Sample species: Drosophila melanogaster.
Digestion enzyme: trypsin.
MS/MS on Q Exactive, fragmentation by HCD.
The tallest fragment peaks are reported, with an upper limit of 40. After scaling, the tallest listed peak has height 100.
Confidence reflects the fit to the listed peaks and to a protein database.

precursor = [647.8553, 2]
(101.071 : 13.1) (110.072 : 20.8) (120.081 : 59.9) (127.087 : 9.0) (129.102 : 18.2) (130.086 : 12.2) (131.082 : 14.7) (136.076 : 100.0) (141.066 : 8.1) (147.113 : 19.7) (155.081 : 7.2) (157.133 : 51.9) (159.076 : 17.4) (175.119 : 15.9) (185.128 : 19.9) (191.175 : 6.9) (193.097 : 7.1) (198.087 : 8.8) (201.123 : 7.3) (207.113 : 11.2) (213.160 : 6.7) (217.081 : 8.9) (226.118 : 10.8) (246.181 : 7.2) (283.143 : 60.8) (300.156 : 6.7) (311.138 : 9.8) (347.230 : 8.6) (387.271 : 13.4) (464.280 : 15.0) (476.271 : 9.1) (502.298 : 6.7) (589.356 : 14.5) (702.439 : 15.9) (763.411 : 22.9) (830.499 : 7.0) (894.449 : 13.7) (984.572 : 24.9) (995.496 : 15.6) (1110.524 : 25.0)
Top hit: YFGPQLLETVK
Reliability: 0.99
Lower-ranked matches: none in contention
Modifications: none
Molecular formula: C62H95N13O17
Calculated monoisotopic mass: 1293.6969 Da
Mass error: -0.6 ppm
Share of listed intensity explained: 59%
Cleavages seen: 9 of 10
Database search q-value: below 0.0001
Source protein: DNA-directed RNA polymerase II subunit RPB7 (Polr2G, Q9VFB5)
Location: 17-27
Precursor neutral mass: 1293.696 Da
Order taken from the database: Y1-F2
Marked peaks: immonium Y (136.076); a2 (283.143); immonium F (120.081); y9 (984.572); y1 (147.113); y1-18 (129.102); y6 (702.439); y8^2+ (464.280); y5 (589.356); immonium Q (101.071); y1-17 (130.086); int. PQ (226.118); b2 (311.138); y4 (476.271); int. GP-28 (127.087); y3 (347.230); int. TV (201.123); int. GP (155.081); y2 (246.181); y7 (830.499)